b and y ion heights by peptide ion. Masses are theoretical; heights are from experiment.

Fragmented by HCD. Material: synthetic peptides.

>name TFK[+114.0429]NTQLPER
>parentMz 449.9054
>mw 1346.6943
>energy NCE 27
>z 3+
No. peak_mz Int. Annotation
1 175.119 100 y1
2 201.111 110 y3^2
3 249.123 80 b2
4 257.653 20 y4^2
5 304.162 40 y2
6 353.680 70 b5^2
7 401.214 1000 y3
8 417.709 40 b6^2
9 474.251 10 b7^2
10 491.261 50 b3
11 514.298 390 y4
12 550.296 50 y8^2
13 587.299 20 b9^2
14 605.304 40 b4
15 642.357 80 y5
16 706.352 30 b5
17 743.405 30 y6
18 834.410 80 b6
19 857.448 20 y7

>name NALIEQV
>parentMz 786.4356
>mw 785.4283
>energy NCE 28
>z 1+
No. peak_mz Int. Annotation
1 186.087 160 b2
2 246.145 160 y2
3 299.171 1000 b3
4 375.187 100 y3
5 412.255 290 b4
6 488.271 70 y4
7 541.298 130 b5
8 601.356 30 y5

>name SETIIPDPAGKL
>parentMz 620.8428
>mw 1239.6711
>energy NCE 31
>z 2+
No. peak_mz Int. Annotation
1 217.082 270 b2
2 260.197 30 y2
3 317.218 50 y3
4 318.130 360 b3
5 349.198 30 y7^2
6 388.255 20 y4
7 405.740 30 y8^2
8 431.214 210 b4
9 485.308 590 y5
10 544.298 30 b5
11 600.335 50 y6
12 697.388 1000 y7
13 810.472 390 y8
14 923.556 90 y9
15 1024.604 120 y10

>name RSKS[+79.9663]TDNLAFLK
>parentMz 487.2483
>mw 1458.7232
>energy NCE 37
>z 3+
No. peak_mz Int. Annotation
1 147.113 1000 y1
2 204.136 30 y3^2
3 244.140 150 b2
4 260.197 580 y2
5 296.197 20 y5^2
6 372.235 720 b3
7 378.158 70 b6^2
8 407.265 300 y3
9 435.179 100 b7^2
10 478.302 460 y4
11 491.721 50 b8^2
12 527.240 30 b9^2
13 591.386 240 y5
14 705.429 120 y6
15 755.308 90 b6
16 820.456 120 y7
17 921.504 30 y8
18 1053.472 30 b9

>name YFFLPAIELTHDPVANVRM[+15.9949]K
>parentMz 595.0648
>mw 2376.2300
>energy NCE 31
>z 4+
No. peak_mz Int. Annotation
1 147.113 22 y1
2 294.148 11 y2
3 311.139 630 b2
4 367.703 33 y6^2
5 450.249 33 y3
6 458.207 239 b3
7 465.763 293 y8^2
8 509.265 11 y13^3
9 523.277 65 y9^2
10 546.959 54 y14^3
11 549.318 22 y4
12 570.638 33 y15^3
13 571.292 43 b4
14 591.806 98 y10^2
15 602.989 1000 y16^3
16 640.684 98 y17^3
17 642.330 130 y11^2
18 663.361 65 y5
19 698.872 109 y12^2
20 734.398 130 y6
21 739.381 11 b6
22 763.393 228 y13^2
23 819.935 239 y14^2
24 833.466 22 y7
25 855.454 163 y15^2
26 903.980 500 y16^2
27 930.519 283 y8
28 960.522 22 y17^2
29 1045.546 54 y9
30 1182.605 22 y10
31 1283.652 11 y11

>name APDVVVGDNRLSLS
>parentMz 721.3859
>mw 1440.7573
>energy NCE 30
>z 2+
No. peak_mz Int. Annotation
1 169.097 110 b2
2 284.124 520 b3
3 383.193 490 b4
4 482.261 160 b5
5 685.867 210 y13^2
6 861.442 20 y8
7 960.511 1000 y9
8 1059.579 730 y10
9 1158.648 150 y11
10 1273.675 230 y12

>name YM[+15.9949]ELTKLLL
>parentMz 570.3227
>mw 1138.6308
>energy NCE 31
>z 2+
No. peak_mz Int. Annotation
1 132.102 620 y1
2 245.186 700 y2
3 311.106 900 b2
4 440.149 630 b3
5 448.233 370 b7^2
6 486.365 210 y4
7 488.791 270 y8^2
8 553.233 290 b4
9 587.413 470 y5
10 654.280 220 b5
11 700.497 340 y6
12 782.375 380 b6
13 829.539 720 y7
14 895.459 1000 b7
15 976.575 200 y8
16 1008.543 210 b8

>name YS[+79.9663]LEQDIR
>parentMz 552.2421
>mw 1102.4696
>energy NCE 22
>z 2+
No. peak_mz Int. Annotation
1 175.119 150 y1
2 288.203 1000 y2
3 331.069 210 b2
4 387.211 30 y6^2
5 403.230 170 y3
6 444.153 30 b3
7 531.289 340 y4
8 573.196 80 b4
9 660.331 470 y5
10 773.415 320 y6
11 816.281 160 b6
12 940.414 160 y7